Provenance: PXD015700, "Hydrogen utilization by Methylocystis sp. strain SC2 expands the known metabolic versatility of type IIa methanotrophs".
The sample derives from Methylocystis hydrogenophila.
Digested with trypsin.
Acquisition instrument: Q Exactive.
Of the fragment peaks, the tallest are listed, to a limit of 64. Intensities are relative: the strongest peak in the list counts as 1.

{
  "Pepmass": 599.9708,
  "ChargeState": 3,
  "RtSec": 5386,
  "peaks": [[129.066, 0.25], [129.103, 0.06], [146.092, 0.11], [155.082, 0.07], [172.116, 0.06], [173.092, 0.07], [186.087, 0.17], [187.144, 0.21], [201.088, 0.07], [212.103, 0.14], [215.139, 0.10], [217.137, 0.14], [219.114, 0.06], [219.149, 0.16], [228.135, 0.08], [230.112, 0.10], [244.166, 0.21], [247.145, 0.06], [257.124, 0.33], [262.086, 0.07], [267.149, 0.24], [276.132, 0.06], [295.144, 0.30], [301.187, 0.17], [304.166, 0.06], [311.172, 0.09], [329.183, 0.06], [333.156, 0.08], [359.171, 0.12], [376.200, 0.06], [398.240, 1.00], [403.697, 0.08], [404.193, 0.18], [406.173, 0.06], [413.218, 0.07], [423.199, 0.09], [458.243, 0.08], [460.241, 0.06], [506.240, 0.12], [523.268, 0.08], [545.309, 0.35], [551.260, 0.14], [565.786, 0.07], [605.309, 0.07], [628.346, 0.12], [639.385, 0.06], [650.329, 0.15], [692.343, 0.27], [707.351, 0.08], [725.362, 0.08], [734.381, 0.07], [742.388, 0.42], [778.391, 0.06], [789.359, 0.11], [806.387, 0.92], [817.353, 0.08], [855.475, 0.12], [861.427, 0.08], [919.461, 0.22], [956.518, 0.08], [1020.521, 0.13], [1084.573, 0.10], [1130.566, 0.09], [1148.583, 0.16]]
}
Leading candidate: AGQFFVGATLNM[Oxidation]FPGPK, probability 0.95 or AGQFFVGATLNMYPGPK, probability 0.05
The fragments do not clearly separate these candidates.
Molecular formula: C84H124N20O22S | Calculated mass: 1796.8920 Da | Share of listed intensity explained: 84% | Backbone bonds with an ion: 14 of 16 | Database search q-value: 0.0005 | Stretches of unproven order: A1-G2, P16-K17
Fragment ions under the best match: y4 = 398.24; y7 = 806.39; y7-CH4SO = 742.39; y5 = 545.31; b3 = 257.12; FF internal = 295.14; y6 = 692.34; b2 = 129.07; FF-CO internal = 267.15; TL-CO internal = 187.14; y2 = 244.17; b4 = 404.19; y3 = 301.19; GQ internal = 186.09; FV-CO internal = 219.15; y11 = 1148.58; b6 = 650.33; GAT-H2O internal = 212.10; b5 = 551.26; y9 = 1020.52; y8-CH4SO = 855.48; y6-CH4SO = 628.35; y7-NH3 = 789.36; TL internal = 215.14; y11-CH4SO = 1084.57; GAT internal = 230.11; TLN-H2O internal = 311.17; y11-H2O = 1130.57; b7 = 707.35; GQF internal = 333.16; y9-CH4SO = 956.52; y7++ = 403.70; LN internal = 228.14; b9-H2O = 861.43; a5 = 523.27; y11-H2O++ = 565.79; PG internal = 155.08; NM[Oxidation] internal = 262.09; AT internal = 173.09; b8 = 778.39; FV internal = 247.15; FVG internal = 304.17; QF internal = 276.13; y1-H2O = 129.10; a4 = 376.20; y8++ = 460.24; TLN internal = 329.18